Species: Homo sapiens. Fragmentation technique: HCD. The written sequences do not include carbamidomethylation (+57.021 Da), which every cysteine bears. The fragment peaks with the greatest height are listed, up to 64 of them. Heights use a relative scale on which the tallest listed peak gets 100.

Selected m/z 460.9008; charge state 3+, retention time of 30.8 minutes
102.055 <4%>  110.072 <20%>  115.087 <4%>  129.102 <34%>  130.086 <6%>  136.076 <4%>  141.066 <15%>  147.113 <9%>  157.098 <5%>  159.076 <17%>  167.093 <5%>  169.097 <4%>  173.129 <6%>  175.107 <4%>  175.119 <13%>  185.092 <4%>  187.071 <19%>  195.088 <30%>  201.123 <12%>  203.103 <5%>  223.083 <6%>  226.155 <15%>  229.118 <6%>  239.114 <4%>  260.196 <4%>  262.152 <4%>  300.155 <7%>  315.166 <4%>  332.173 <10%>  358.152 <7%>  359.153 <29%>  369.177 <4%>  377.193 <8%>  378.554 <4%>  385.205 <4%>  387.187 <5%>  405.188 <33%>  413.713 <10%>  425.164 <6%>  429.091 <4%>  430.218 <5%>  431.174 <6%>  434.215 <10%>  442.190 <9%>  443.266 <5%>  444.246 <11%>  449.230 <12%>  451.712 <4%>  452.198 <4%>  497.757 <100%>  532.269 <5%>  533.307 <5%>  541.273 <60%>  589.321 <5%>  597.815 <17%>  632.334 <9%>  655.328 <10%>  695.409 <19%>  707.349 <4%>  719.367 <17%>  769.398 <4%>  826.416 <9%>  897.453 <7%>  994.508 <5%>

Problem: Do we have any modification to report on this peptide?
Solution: No, none to report.

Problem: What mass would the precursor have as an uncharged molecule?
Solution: That works out to 1379.681 Da: (m/z − 1.00728) × 3.

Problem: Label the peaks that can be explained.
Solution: 175.119 is y1, 632.334 is y5, 769.398 is y6, 385.205 is y6 2+, 826.416 is y7, 413.713 is y7 2+, 897.453 is y8, 449.230 is y8 2+, 994.508 is y9, 497.757 is y9 2+, 541.273 is y10 2+, 597.815 is y11 2+, 655.328 is y12 2+, 187.071 is b2, 300.155 is b3, 387.187 is b4, 532.269 is y10-H2O 2+, 369.177 is b4-H2O, 159.076 is a2, 157.098 is int. SP-CO, 167.093 is int. GH-CO, 169.097 is int. PA, 173.129 is int. LS-CO, 185.092 is int. SP, 195.088 is int. GH, 201.123 is int. LS, 229.118 is int. DL, 102.055 is imm. E, 110.072 is imm. H

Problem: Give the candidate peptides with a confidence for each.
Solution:
- ADLSPAGHEEAKR | 0.99

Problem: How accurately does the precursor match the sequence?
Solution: The expected m/z is 460.9004, making the error +0.9 ppm.

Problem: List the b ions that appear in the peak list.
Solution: b2, b3 and b4.